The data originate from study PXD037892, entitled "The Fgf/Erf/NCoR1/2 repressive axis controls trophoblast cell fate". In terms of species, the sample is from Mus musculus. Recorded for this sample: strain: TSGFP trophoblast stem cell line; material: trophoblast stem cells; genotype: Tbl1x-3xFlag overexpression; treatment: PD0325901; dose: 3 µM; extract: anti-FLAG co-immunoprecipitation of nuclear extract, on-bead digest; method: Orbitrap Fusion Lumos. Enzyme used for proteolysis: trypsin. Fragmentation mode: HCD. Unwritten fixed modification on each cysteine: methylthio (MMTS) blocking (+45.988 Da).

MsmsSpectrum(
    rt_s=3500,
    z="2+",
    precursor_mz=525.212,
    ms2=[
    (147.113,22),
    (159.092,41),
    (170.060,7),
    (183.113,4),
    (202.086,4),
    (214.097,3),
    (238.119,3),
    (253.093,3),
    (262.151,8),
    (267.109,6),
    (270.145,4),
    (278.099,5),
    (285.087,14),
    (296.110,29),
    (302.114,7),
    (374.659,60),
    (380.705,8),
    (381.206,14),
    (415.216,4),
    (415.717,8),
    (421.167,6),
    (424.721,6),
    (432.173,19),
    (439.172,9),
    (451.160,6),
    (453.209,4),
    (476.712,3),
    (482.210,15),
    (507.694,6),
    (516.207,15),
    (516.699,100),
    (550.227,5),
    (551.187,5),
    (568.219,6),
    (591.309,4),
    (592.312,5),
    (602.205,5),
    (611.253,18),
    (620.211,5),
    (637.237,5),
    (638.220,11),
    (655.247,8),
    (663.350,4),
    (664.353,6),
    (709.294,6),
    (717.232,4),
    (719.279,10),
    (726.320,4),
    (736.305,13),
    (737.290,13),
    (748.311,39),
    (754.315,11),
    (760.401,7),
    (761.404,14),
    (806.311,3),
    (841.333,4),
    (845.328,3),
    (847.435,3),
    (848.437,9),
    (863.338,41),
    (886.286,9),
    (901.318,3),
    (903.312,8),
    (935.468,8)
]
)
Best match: WDHESVCK, very high, 99%
Modifications: only the fixed ones
Formula: C44H64N12O14S2
Calculated mass: 1048.4106 Da
Intensity explained: 66%
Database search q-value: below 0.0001
Protein's organism: Mus musculus
Measured neutral mass: 1048.409 Da
Stretches of unproven order: none
Interpreted peaks:
  147.113 y(1)
  296.110 y(2)
  482.210 y(4)
  611.253 y(5)
  748.311 y(6)
  374.659 y(6) 2+
  863.338 y(7)
  432.173 y(7) 2+
  302.114 b(2)
  439.172 b(3)
  568.219 b(4)
  655.247 b(5)
  754.315 b(6)
  903.312 b(7)
  278.099 y(2)-H2O
  845.328 y(7)-H2O
  637.237 b(5)-H2O
  736.305 b(6)-H2O
  726.320 a(6)
  516.207 prec-H2O 2+
  516.699 prec-NH3 2+
  253.093 int. DH
  267.109 int. HE
  453.209 int. HESV
  159.092 imm W